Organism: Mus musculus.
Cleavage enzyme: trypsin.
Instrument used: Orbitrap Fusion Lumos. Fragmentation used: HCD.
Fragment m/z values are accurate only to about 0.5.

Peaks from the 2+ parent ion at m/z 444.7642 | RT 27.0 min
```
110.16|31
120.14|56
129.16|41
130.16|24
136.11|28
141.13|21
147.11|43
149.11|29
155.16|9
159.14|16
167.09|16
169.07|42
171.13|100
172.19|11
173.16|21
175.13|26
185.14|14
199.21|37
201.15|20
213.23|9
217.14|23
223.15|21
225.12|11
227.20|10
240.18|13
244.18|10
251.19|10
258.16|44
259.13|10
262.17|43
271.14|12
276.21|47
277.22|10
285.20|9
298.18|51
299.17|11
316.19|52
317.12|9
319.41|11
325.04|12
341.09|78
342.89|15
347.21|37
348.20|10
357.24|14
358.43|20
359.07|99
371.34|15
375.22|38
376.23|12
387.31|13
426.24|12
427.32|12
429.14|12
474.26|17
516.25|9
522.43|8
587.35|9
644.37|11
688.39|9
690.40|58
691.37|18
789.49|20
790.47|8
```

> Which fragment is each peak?
  147.11 y1+
  262.17 y2+
  375.22 y3+
  474.26 y4+
  587.35 y5+
  690.40 y6+
  789.49 y7+
  199.21 b2+
  129.16 y1-H2O+
  244.18 y2-H2O+
  357.24 y3-H2O+
  171.13 a2+
  376.23 y3+ iso1
  691.37 y6+ iso1
  790.47 y7+ iso1

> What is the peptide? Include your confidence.
1. VVCLVLDK: firm, 99%

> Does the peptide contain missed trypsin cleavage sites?
Count: 0.